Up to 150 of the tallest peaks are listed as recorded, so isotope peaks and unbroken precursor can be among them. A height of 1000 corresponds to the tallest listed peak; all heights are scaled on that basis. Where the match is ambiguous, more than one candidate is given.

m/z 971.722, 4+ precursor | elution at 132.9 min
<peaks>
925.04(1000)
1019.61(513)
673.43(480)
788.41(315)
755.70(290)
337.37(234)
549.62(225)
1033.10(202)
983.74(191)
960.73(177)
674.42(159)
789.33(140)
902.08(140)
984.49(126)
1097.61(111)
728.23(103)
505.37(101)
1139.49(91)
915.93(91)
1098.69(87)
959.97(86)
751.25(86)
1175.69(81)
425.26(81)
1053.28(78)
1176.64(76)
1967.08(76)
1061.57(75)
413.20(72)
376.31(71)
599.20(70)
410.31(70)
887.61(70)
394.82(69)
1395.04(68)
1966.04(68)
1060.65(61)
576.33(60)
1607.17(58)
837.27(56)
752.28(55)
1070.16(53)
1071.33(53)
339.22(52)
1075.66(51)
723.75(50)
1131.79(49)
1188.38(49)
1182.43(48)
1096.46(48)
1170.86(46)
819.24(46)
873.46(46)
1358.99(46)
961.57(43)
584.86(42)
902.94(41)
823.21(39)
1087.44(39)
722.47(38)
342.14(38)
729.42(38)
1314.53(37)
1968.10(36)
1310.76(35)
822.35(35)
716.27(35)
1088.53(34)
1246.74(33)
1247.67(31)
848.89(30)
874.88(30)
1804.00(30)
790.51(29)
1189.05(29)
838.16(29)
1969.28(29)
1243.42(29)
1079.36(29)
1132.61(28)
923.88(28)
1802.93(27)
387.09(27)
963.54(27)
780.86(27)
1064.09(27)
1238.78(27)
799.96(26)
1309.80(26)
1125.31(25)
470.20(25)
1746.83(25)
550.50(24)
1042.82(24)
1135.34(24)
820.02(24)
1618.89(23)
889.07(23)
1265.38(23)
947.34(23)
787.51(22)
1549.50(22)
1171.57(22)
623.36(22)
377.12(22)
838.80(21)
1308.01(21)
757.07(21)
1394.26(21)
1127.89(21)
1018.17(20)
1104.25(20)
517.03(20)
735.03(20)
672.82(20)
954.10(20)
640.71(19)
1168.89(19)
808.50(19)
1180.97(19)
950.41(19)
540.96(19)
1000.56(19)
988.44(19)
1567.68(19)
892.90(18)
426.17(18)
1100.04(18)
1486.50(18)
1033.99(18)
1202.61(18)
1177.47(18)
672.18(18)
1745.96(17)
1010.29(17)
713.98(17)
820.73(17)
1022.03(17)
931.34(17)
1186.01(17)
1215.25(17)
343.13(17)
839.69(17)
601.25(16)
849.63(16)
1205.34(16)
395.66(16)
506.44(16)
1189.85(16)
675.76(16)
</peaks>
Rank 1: [Acetyl]-AEVQEEPYVDREEEGYAPLQPDEAPLVDPAEK[TMT6plex] [very high]
PTMs: acetylation on the N-terminus and a TMT 6/10/11-plex tag on K32; Molecular formula: C168[13C]4H260N39[15N]O62; Calculated monoisotopic mass: 3882.8526 Da; Share of listed intensity explained: 36%; Bond coverage: 18 of 31; Protein match: Uncharacterized protein (PAPYR_4716, A0ABQ8UPZ4); Protein's organism: Paratrimastix pyriformis; Order taken from the database: A1-V3, P7-Y8, D10-E14, A17-Q20, P21-E23, P25-L26
Peak annotations: 376.31: y1 | 505.37: y2 | 576.33: y3 | 673.43: y4 | 337.37: y4(2+) | 788.41: y5 | 887.61: y6 | 1097.61: y8 | 549.62: y8(2+) | 584.86: y9(2+) | 755.70: y12(2+) | 959.97: y16(2+) | 1070.16: y18(2+) | 342.14: b3 | 470.20: b4 | 599.20: b5 | 728.23: b6 | 988.44: b8 | 1087.44: b9 | 902.08: b15(2+) | 983.74: b16(2+) | 1394.26: b24(2+) | 1175.69: y29-H2O(3+) | 377.12: y1 13C | 506.44: y2 13C | 674.42: y4 13C | 729.42: b6 13C | 789.33: y5 13C | 1088.53: b9 13C | 1098.69: y8 13C

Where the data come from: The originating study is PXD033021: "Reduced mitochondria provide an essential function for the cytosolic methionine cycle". Species of origin: Paratrimastix pyriformis. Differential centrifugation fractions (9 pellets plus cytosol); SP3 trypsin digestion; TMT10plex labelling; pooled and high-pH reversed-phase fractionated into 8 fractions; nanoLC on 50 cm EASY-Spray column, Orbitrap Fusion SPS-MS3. Sample details: material: cells; tmt channels: differential centrifugation subcellular fractions (LOPIT). The protease here was trypsin. Data were collected with CID fragmentation on Orbitrap Fusion. MS2 resolution: low (0.5 m/z tolerance).